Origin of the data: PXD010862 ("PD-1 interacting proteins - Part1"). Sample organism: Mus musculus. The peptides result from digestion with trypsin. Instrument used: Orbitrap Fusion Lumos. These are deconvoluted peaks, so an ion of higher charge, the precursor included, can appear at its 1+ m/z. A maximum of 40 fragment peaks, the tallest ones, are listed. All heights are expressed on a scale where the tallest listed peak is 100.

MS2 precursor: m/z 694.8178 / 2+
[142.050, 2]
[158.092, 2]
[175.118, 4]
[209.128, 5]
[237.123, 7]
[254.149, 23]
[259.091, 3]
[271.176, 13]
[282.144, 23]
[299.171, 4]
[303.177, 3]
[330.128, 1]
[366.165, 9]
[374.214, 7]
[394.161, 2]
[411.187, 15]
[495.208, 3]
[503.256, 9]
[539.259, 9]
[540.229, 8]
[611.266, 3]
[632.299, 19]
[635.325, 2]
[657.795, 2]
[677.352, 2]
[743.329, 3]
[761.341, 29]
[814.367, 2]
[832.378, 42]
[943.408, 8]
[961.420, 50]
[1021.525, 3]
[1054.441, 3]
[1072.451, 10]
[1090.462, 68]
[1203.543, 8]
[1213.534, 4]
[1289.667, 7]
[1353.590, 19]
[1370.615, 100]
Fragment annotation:
175.118: y1 +R
303.177: y2 +Q
374.214: y3 +A
503.256: y4 +E
632.299: y5 +E
761.341: y6 +E
832.378: y7 +A
961.420: y8 +E
1090.462: y9 +E
1203.543: y10 +L
299.171: b2 +[+57.0215]-QL
743.329: y6-H2O
814.367: y7-H2O
943.408: y8-H2O
1072.451: y9-H2O
282.144: b2-NH3
411.187: b3-NH3
540.229: b4-NH3
611.266: b5-NH3
158.092: a1
271.176: a2
259.091: internal EE
330.128: internal EEA
Rank 1: [+57.0215]-QLEEAEEEAQR
Estimated probability: 0.50